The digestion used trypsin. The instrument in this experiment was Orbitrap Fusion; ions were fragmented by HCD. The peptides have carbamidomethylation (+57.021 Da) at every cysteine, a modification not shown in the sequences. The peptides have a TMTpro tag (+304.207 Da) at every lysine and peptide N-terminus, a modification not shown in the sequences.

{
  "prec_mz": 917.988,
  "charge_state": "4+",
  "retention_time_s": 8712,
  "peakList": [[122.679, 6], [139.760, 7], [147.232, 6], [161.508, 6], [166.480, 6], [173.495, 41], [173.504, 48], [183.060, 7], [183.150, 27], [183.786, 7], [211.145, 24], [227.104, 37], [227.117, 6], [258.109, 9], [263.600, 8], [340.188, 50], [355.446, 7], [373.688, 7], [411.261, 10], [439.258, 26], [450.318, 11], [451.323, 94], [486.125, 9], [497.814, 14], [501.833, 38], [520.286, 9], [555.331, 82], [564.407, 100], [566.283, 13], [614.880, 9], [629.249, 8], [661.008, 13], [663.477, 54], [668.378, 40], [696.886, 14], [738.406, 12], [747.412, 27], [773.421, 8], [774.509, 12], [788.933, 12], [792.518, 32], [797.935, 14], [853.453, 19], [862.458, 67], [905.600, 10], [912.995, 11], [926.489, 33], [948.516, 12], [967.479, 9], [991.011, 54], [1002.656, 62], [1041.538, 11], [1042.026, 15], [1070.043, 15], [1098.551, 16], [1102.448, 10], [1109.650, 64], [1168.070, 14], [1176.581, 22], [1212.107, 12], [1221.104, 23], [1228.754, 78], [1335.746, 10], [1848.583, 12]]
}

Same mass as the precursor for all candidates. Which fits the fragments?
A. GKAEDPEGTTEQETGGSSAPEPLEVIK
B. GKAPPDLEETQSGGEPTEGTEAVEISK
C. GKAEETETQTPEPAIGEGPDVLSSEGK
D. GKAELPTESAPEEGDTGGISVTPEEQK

A, i.e. GKAEDPEGTTEQETGGSSAPEPLEVIK. b and y ions matched to peaks: 24 for A, 1 for B, 2 for C and 2 for D.

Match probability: 99%
Assignments:
451.323	y1
564.407	y2
663.477	y3
792.518	y4
905.600	y5
1002.656	y6
501.833	y6 2+
1228.754	y8
614.880	y8 2+
497.814	b4 2+
1109.650	b5
555.331	b5 2+
1335.746	b7
668.378	b7 2+
696.886	b8 2+
747.412	b9 2+
797.935	b10 2+
862.458	b11 2+
926.489	b12 2+
991.011	b13 2+
1041.538	b14 2+
1070.043	b15 2+
1098.551	b16 2+
1221.104	b19 2+
774.509	y4-H2O
738.406	b9-H2O 2+
788.933	b10-H2O 2+
853.453	b11-H2O 2+
1176.581	b18-H2O 2+
1212.107	b19-H2O 2+
183.150	int(PL-CO)
211.145	int(PL)
227.104	int(PE)
258.109	int(EQ)
340.188	int(EPL)
439.258	int(PLEV)
566.283	int(PEPLE)